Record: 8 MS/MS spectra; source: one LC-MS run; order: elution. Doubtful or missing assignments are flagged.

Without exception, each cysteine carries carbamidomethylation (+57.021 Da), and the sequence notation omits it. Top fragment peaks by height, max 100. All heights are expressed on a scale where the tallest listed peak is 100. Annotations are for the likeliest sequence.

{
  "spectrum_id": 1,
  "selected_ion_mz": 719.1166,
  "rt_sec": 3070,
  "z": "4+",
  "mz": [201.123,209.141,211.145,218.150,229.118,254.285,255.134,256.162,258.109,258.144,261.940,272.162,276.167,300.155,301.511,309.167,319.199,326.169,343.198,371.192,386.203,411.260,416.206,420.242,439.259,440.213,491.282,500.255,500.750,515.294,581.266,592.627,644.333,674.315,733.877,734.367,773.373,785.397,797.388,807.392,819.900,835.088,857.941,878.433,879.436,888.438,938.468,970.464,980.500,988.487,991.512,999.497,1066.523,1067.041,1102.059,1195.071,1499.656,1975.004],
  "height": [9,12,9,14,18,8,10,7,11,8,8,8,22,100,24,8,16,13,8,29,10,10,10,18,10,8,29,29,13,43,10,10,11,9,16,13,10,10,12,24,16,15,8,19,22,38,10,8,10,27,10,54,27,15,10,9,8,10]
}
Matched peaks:
ion	m/z
y2	218.150
y3	319.199
y4	420.242
y5	491.282
y13(2+)	733.877
y15(2+)	819.900
y16(2+)	888.438
y16(3+)	592.627
y18(2+)	988.487
y20(2+)	1066.523
y21(2+)	1102.059
y22(3+)	773.373
y23(2+)	1195.071
b3	300.155
b4	371.192
y2-17	201.123
y16-18(2+)	879.436
b11-18	980.500
a3	272.162
a4	343.198
LD internal	229.118
ADA internal	258.109
GVT internal	258.144
Ranked matches:
- ALDALADAGVTVHGDERVLEYADATTAK selected as M+1: very strong, 99%
Mods: none
Share of listed intensity explained: 48%
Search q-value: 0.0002

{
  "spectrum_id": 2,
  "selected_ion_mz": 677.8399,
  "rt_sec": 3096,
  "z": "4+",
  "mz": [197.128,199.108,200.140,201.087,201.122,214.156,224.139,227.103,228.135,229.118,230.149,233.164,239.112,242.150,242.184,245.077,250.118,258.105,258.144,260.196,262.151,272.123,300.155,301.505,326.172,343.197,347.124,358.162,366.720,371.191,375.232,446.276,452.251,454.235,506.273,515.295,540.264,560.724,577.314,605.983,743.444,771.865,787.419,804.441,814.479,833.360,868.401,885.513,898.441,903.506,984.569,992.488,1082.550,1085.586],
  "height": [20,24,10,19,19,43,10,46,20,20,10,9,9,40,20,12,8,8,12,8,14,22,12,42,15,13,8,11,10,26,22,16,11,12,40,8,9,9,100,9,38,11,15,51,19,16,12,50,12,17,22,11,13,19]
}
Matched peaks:
ion	m/z
y2	262.151
y3	375.232
y4	506.273
y5	577.314
y7	804.441
y8	903.506
y8(2+)	452.251
b2	242.150
y7-17	787.419
y8-18	885.513
b2-18	224.139
a2	214.156
PEV internal	326.172
IDE internal	358.162
Ranked matches:
- QIIDEFGTKEGDTGSPEVQVAMLSR selected as M+1: strong, 90%
Mods: none
Share of listed intensity explained: 40%
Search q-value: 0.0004
Taxon: Streptomyces peucetius

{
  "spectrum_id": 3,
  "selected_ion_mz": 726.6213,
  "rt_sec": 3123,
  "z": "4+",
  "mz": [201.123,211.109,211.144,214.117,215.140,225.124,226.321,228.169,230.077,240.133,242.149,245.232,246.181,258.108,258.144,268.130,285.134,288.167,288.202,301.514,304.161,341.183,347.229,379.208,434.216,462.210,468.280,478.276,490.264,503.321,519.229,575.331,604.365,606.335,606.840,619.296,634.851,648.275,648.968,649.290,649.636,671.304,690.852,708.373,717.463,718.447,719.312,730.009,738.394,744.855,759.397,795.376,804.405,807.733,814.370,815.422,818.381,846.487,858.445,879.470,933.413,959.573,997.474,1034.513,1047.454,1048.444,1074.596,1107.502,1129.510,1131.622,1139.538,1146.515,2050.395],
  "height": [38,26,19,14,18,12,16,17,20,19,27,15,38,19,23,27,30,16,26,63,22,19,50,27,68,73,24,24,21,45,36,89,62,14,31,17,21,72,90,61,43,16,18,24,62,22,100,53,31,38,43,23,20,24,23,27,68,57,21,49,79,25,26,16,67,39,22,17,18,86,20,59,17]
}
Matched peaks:
ion	m/z
y2	246.181
y3	347.229
y5	503.321
y6	604.365
y7	717.463
y8	846.487
y9	959.573
y10	1074.596
y11	1131.622
y12(2+)	634.851
y13(2+)	708.373
y15(2+)	815.422
y16(2+)	879.470
b2	211.109
b3	268.130
b5	462.210
b6	519.229
b7	648.275
b8	719.312
b9	818.381
b10	933.413
b11	1047.454
b12	1146.515
b15(2+)	744.855
b19(3+)	648.968
y2-18	228.169
y4-17(2+)	215.140
b12-17	1129.510
a3	240.133
a5	434.216
VT internal	201.123
NV internal	214.117
DN internal	230.077
GEA internal	258.108
TGV internal	258.144
FH internal	285.134
KVDF internal	490.264
Ranked matches:
- IN(-17.03)GGHGEAVDNVKVDFHGDLELTGVTVK: moderate, 70%
- other: very weak, 30%

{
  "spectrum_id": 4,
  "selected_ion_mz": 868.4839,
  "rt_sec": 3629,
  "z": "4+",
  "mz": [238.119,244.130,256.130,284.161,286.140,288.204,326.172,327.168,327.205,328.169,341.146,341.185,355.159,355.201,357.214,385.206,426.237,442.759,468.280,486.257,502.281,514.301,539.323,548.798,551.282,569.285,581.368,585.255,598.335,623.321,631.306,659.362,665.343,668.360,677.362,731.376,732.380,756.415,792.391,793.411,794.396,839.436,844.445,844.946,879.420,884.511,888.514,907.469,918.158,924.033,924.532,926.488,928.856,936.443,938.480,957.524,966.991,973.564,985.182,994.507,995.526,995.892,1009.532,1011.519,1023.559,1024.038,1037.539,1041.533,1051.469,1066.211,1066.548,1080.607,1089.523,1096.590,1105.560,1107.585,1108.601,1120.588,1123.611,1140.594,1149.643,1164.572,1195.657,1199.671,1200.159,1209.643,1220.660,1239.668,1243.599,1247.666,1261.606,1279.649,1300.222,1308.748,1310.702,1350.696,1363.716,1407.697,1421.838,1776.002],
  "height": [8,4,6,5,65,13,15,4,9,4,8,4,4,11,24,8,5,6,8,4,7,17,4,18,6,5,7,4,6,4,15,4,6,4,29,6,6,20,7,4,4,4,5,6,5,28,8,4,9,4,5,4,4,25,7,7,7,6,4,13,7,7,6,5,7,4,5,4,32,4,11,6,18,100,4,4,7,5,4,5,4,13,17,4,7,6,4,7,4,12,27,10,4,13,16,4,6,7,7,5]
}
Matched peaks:
ion	m/z
y5	659.362
y6	756.415
y7	884.511
y7(2+)	442.759
y9	1096.590
y9(2+)	548.798
y10	1195.657
y10(2+)	598.335
y11	1308.748
y12	1421.838
y16	1776.002
y16(2+)	888.514
y17(2+)	924.033
y18(2+)	973.564
y20(2+)	1080.607
y22(2+)	1199.671
y26(3+)	928.856
b3	286.140
b4	385.206
b5	486.257
b13	1310.702
b7-18	668.360
b14-18	1407.697
a4	357.214
PTG-18 internal	238.119
PTG internal	256.130
APTG internal	327.168
PDK internal	341.185
PTGVL internal	468.280
PTGVLL internal	581.368
y17(2+) M+1	924.532
Ranked matches:
- LGDVTTVSVSITHDVVAPTGVLLVPDKPHFTVR selected as M+1: very strong, 99%
Mods: none
Share of listed intensity explained: 44%
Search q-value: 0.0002

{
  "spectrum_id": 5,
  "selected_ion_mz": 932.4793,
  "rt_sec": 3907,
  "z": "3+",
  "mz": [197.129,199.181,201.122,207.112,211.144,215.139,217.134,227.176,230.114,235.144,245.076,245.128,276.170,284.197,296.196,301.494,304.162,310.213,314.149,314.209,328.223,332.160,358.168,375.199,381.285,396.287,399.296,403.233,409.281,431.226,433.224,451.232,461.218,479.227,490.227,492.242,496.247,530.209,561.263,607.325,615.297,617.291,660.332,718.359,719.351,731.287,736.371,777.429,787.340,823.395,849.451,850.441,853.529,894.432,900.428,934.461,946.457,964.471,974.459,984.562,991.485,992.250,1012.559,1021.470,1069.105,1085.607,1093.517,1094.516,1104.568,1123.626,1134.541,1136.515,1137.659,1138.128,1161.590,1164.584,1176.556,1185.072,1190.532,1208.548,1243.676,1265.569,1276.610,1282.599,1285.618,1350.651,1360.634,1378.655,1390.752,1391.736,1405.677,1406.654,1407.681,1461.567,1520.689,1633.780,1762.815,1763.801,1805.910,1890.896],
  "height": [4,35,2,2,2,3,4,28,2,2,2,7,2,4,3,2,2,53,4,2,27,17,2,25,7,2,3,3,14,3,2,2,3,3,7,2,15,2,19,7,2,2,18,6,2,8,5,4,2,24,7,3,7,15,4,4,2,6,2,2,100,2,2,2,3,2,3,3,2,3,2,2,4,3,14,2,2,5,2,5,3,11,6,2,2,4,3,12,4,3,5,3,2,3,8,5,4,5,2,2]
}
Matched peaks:
ion	m/z
y3	375.199
y4	490.227
y5	561.263
y6	660.332
y7	823.395
y8	894.432
y9	991.485
y9(2+)	496.247
y10	1104.568
y11	1161.590
y12	1276.610
y14	1520.689
y15	1633.780
y16	1762.815
y17	1890.896
y21(2+)	1185.072
b2	227.176
b3	328.223
b12	1390.752
y3-17	358.168
y9-17	974.459
y21-17(2+)	1176.556
b3-18	310.213
b4-18	409.281
a2	199.181
VP internal	197.129
TV internal	201.122
LP internal	211.144
IT internal	215.139
PF-28 internal	217.134
DE internal	245.076
PF internal	245.128
FK internal	276.170
ITV-18 internal	296.196
PFS-18 internal	314.149
ITV internal	314.209
PFS internal	332.160
VPFS internal	431.226
PFSF internal	479.227
SFKE internal	492.242
PFSFK internal	607.325
PAYVAD internal	617.291
PFSFKE internal	736.371
Ranked matches:
- LITVPFSFKEIDEDGLPAYVADGE(+14.02)R: moderate, 65%
- LITVPFSFKEIDEDGLPAYVAD(+14.02)GER: very weak, 5%
- LITVPFSFKEIDEDGLPAYVADGER(+14.02): very weak, 5%
- other: very weak, 25%
Too few site-determining ions to place the modification firmly.

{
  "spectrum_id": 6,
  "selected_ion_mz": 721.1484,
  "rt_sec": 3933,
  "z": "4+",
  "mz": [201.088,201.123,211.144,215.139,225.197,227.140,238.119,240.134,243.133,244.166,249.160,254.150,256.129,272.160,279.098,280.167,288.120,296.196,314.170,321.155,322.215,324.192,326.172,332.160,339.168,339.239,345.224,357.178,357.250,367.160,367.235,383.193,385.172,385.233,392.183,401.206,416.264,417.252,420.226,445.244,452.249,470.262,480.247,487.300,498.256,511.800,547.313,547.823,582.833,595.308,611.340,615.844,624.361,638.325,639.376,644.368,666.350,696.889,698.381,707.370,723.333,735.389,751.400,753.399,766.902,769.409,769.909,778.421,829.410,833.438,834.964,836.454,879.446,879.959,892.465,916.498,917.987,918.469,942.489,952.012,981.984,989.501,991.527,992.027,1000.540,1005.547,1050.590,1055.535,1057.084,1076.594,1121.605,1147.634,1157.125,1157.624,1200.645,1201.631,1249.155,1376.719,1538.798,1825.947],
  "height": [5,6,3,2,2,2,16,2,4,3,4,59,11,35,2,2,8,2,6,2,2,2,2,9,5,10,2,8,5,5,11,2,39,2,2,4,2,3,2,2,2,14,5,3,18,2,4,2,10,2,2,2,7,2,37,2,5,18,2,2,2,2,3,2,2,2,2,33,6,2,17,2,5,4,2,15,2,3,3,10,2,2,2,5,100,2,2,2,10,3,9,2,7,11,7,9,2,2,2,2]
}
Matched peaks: none
Ranked matches: unknown

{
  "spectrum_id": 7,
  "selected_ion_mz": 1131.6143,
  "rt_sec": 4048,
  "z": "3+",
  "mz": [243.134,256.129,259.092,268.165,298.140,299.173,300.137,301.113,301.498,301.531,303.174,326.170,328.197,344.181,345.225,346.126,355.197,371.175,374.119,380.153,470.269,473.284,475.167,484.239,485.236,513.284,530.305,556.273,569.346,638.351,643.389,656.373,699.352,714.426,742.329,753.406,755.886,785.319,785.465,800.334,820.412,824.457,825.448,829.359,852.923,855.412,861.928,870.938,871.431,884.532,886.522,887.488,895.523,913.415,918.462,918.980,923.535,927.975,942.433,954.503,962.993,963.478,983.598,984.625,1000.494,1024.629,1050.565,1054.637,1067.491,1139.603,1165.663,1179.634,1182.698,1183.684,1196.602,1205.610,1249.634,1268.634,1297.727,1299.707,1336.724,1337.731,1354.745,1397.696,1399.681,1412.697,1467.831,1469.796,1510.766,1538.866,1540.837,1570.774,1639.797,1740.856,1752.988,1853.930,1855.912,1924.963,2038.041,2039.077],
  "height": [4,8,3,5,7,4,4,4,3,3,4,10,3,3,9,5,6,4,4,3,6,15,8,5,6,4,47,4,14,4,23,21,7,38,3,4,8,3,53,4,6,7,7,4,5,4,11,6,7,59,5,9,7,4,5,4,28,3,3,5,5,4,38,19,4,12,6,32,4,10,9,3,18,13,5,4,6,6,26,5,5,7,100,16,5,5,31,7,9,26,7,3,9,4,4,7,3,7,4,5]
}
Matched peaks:
ion	m/z
y3	345.225
y5	473.284
y6	530.305
y7	643.389
y8	714.426
y9	785.465
y10	884.532
y11	983.598
y12	1054.637
y13	1182.698
y14	1297.727
y15	1354.745
y16	1467.831
y17	1538.866
y19	1752.988
b4	470.269
b5	569.346
b6	656.373
b8	824.457
b9	923.535
b11	1139.603
b12	1268.634
b13	1397.696
b13(2+)	699.352
b14	1510.766
b14(2+)	755.886
b15	1639.797
b15(2+)	820.412
b16	1740.856
b16(2+)	870.938
b17	1853.930
b18	1924.963
b18(2+)	962.993
b19	2038.041
y3-17	328.197
y6-17	513.284
y13-17	1165.663
y15-18	1336.724
y15-17	1337.731
b6-18	638.351
b16-18(2+)	861.928
b17-18(2+)	918.462
b17-17(2+)	918.980
b23-17(2+)	1196.602
LE internal	243.134
SPA internal	256.129
EE internal	259.092
PAV internal	268.165
QAV internal	299.173
GDQ internal	301.113
LET-18 internal	326.170
LET internal	344.181
TDE internal	346.126
VSPA internal	355.197
DEE internal	374.119
TDEE internal	475.167
PAVTD internal	484.239
Ranked matches:
- ARLEVSPAVTDEELETLALGDQAVVAALGGAGIR selected as M+1: very strong, 99%
Mods: none
Share of listed intensity explained: 78%
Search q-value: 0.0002

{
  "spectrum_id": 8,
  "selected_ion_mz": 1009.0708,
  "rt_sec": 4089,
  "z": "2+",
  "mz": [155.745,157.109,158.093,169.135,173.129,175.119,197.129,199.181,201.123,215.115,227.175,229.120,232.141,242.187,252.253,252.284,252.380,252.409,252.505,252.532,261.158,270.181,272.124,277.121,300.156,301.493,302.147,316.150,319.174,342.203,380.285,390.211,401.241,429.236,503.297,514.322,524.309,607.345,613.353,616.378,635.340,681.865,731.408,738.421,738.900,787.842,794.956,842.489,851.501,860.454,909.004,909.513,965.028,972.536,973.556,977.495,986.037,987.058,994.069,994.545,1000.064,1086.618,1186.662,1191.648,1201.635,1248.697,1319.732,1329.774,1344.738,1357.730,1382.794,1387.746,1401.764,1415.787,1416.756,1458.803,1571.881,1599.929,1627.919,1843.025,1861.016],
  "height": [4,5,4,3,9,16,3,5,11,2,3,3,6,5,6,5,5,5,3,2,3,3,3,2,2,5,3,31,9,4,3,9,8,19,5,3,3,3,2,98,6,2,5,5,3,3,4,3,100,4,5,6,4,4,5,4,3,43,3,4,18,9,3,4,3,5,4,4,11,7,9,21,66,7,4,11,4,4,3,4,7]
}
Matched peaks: none
Ranked matches: unknown

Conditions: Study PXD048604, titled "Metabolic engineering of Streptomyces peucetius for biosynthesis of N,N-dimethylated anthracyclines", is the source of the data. The material is from Streptomyces peucetius subsp. caesius. Digestion protease: trypsin. Data were collected with HCD fragmentation on Q Exactive HF.